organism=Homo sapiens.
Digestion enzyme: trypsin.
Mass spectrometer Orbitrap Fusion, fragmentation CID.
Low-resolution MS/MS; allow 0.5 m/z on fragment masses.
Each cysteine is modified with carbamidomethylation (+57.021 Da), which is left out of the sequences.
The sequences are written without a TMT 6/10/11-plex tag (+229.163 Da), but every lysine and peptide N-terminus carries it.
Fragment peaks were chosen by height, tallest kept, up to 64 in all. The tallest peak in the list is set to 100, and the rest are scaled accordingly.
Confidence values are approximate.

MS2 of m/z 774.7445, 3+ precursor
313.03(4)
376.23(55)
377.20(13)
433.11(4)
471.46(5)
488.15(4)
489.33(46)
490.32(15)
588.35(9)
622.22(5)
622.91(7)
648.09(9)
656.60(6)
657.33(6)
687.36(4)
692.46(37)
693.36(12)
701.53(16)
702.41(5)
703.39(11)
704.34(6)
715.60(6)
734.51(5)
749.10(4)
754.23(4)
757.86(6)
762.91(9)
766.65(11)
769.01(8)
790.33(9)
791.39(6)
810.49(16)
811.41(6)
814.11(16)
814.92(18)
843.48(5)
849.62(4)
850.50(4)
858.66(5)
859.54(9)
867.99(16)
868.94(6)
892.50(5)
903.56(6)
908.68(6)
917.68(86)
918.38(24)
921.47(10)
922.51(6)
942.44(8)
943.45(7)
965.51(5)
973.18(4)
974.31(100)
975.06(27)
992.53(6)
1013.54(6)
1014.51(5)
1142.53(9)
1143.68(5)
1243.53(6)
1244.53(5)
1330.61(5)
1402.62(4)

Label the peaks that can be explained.
376.23	y1 +K
489.33	y2 +L
588.35	y3 +V
703.39	y4 +D
790.33	y5 +S
921.47	y6 +M
992.53	y7 +A
843.48	b6
942.44	b7 +V
1013.54	b8 +A
1142.53	b9 +E
1243.53	b10 +T
622.22	b10++
1330.61	b11 +S
701.53	b12++ +A
766.65	b13++ +M
810.49	b14++ +S
867.99	b15++ +D
917.68	b16++ +V
974.31	b17++ +L
903.56	y6-H2O
692.46	b12-H2O++
757.86	b13-H2O++
687.36	a5
769.01	precursor-H2O+++
377.20	y1 13C
490.32	y2 13C
704.34	y4 13C
922.51	y6 13C
1143.68	b9 13C
1244.53	b10 13C

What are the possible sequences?
ALGEDQVAETSAMSDVLK (prob. 99%)

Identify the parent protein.
C2 domain-containing protein 2 (C2CD2, Q9Y426), residues 196 to 213.

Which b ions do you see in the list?
b6, b7, b8, b9, b10, b11, b12, b13, b14, b15, b16 and b17.

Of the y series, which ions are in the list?
y1, y2, y3, y4, y5, y6 and y7.